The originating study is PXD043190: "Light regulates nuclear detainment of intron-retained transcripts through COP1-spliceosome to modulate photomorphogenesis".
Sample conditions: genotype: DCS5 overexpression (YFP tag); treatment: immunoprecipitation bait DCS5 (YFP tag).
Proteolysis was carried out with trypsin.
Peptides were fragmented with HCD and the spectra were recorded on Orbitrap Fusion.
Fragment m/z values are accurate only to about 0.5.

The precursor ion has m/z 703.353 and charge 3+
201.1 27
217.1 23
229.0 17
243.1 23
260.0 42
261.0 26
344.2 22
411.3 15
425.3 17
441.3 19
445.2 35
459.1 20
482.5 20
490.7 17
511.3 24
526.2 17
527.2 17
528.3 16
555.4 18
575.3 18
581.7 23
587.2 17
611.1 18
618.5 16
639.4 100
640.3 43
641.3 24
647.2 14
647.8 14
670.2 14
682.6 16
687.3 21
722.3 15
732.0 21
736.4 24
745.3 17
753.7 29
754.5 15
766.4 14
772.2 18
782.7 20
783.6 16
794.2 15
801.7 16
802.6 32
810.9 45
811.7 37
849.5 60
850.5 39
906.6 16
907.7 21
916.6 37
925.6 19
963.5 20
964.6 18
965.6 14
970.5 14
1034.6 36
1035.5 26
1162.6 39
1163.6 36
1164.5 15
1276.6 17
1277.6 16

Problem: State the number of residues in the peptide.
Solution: The peptide has 20 residues.

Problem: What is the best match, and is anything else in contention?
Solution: IM[Oxidation]IHQPLGGAQGGQTDIDIQ (99%)

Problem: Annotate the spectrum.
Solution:
b2-H2O or y2-NH3: 243.1
y2: 260.0
b7 2+: 425.3
b9 2+: 482.5
b4: 511.3
b11 2+: 581.7
b5: 639.4
b5 M+1: 640.3
y6-NH3: 687.3
b6: 736.4
b15 2+: 753.7
b16 2+: 810.9
b7: 849.5
b7 M+1: 850.5
b8: 906.6
b9: 963.5
b10: 1034.6
b10 M+1: 1035.5
b11: 1162.6
b11 M+1: 1163.6
b13: 1276.6
b13 M+1: 1277.6

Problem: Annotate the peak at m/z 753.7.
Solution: m/z 753.7 is identified as b15 2+, representing the first 15 residues (IMIHQPLGGAQGGQT), charge 2+.

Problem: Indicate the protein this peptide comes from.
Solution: ATP-dependent Clp protease proteolytic subunit 5, chloroplastic (CLPP5, Q9S834), residues 215 to 234 (not unique: other genes encoding it, 1).

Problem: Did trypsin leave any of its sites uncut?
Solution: Count: 0.

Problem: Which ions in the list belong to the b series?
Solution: b4, b5, b6, b7, b8, b9, b10, b11, b13, b15 and b16.